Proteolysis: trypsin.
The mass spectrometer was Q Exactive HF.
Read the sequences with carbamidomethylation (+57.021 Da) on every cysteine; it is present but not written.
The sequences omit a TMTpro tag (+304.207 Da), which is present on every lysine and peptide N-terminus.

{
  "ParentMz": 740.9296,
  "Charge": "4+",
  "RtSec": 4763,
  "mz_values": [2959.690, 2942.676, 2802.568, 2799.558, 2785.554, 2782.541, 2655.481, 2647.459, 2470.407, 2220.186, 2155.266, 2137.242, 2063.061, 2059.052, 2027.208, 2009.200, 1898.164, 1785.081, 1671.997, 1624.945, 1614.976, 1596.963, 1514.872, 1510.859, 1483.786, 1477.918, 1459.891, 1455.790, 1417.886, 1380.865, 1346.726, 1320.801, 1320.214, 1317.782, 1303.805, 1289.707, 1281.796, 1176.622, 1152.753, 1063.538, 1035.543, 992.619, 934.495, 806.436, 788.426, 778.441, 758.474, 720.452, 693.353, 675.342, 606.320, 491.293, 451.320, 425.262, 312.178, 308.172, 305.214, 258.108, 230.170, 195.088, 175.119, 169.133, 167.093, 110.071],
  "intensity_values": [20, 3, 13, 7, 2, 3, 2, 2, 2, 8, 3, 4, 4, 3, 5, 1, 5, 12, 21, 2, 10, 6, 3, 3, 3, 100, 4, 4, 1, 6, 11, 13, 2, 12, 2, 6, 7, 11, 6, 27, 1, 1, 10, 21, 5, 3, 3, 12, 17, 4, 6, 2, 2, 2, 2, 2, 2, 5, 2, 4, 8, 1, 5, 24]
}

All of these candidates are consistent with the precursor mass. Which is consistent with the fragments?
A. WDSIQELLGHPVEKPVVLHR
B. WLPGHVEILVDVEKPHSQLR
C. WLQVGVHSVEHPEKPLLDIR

Candidate A, WDSIQELLGHPVEKPVVLHR. Matched b and y ions per candidate: 25 for A, 3 for B and 3 for C.

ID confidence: near certain, 99%
Peak assignments: 175.119: y1 | 312.178: y2 | 425.262: y3 | 720.452: y6 | 1152.753: y7 | 1281.796: y8 | 1380.865: y9 | 1477.918: y10 | 1614.976: y11 | 1671.997: y12 | 1785.081: y13 | 1898.164: y14 | 2027.208: y15 | 2155.266: y16 | 2470.407: y19 | 491.293: b1 | 606.320: b2 | 693.353: b3 | 806.436: b4 | 934.495: b5 | 1063.538: b6 | 1176.622: b7 | 1289.707: b8 | 1346.726: b9 | 1483.786: b10 | 1596.963: y11-18 | 2009.200: y15-18 | 2137.242: y16-18 | 675.342: b3-18 | 788.426: b4-18 | 778.441: a4 | 1035.543: a6 | 1455.790: a10 | 167.093: internal-GH-28 | 195.088: internal-GH | 258.108: internal-QE | 308.172: internal-LGH | 758.474: internal-PVEK | 110.071: immonium H | 305.214: tag ion